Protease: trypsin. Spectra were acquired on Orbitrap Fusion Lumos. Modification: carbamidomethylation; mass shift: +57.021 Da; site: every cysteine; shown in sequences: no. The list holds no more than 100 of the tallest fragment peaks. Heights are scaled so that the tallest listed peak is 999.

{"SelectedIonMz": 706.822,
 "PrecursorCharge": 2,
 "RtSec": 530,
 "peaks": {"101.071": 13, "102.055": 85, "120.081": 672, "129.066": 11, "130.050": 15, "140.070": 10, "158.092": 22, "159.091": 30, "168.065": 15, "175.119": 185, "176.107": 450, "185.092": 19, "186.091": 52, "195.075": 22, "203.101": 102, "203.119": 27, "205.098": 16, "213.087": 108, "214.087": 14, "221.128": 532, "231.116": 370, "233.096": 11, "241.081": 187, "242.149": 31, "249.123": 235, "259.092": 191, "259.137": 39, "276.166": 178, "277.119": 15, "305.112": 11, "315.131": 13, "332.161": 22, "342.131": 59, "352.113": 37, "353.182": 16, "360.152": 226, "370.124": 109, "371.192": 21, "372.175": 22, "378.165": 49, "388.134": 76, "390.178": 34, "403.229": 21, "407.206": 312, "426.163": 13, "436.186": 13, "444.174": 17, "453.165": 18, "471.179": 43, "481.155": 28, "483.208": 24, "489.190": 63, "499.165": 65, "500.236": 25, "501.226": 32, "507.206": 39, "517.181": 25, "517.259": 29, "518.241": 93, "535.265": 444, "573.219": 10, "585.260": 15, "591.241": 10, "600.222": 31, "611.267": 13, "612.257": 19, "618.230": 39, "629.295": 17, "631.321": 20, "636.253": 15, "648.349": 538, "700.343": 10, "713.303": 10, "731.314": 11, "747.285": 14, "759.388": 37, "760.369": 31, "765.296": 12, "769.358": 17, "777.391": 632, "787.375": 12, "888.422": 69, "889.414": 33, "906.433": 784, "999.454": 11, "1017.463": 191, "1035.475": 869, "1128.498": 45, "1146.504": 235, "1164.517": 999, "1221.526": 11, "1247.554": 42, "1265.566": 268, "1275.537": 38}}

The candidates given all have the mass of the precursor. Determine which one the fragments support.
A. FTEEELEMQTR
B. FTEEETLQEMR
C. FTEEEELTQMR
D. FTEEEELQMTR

Selected: D, FTEEEELQMTR. In terms of matched b and y ions, the counts are 13 for A, 11 for B, 14 for C and 16 for D.

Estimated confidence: 99%
Peak labels: 175.12 (y1), 276.17 (y2), 407.21 (y3), 535.27 (y4), 648.35 (y5), 777.39 (y6), 906.43 (y7), 1035.48 (y8), 518.24 (y8 2+), 1164.52 (y9), 1265.57 (y10), 249.12 (b2), 378.17 (b3), 507.21 (b4), 636.25 (b5), 765.30 (b6), 158.09 (y1-NH3), 259.14 (y2-NH3), 390.18 (y3-NH3), 517.26 (y4-H2O), 631.32 (y5-NH3), 759.39 (y6-H2O), 760.37 (y6-NH3), 888.42 (y7-H2O), 889.41 (y7-NH3), 1017.46 (y8-H2O), 1146.50 (y9-H2O), 1247.55 (y10-H2O), 360.15 (b3-H2O), 747.29 (b6-H2O), 221.13 (a2), 205.10 (internal MT-CO), 233.10 (internal MT), 241.08 (internal EE-H2O), 242.15 (internal LQ), 259.09 (internal EE), 353.18 (internal ELQ-H2O), 370.12 (internal EEE-H2O), 371.19 (internal ELQ), 372.18 (internal EEL), 388.13 (internal EEE), 500.24 (internal EELQ), 101.07 (Imm-Q), 102.06 (Imm-E), 120.08 (Imm-F)